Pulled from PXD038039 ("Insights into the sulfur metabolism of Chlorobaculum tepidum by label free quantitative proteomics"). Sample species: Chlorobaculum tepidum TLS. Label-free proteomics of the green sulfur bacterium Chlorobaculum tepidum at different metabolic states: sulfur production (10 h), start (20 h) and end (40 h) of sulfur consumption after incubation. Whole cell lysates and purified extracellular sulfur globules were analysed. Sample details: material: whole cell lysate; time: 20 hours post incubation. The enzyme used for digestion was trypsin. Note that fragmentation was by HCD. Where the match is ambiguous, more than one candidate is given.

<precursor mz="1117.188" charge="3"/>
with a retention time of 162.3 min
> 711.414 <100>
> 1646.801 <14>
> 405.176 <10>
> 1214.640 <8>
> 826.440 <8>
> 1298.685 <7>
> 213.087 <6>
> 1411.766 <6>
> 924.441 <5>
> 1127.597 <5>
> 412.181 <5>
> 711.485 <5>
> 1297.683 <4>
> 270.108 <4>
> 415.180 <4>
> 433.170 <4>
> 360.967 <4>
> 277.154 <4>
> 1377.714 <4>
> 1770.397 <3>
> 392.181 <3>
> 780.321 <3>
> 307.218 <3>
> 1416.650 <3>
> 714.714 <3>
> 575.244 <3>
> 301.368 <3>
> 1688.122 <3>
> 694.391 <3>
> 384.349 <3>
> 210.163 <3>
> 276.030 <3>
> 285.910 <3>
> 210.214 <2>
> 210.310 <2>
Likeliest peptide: SAGVDYLFAPSTEAMYPDGYSTSIDPGPIATR
Est. probability: 60%
Precursor neutral mass: 3348.542 Da
Fragment annotation: 711.414 y7, 826.440 y8, 1127.597 y11, 1214.640 y12, 1377.714 y13, 1646.801 y16, 924.441 b9, 694.391 y7-17, 412.181 b5-18, 575.244 b6-18, 213.087 internal PD, 270.108 internal PDG, 277.154 internal YL, 392.181 internal DYL, 415.180 internal PSTE, 433.170 internal YPDG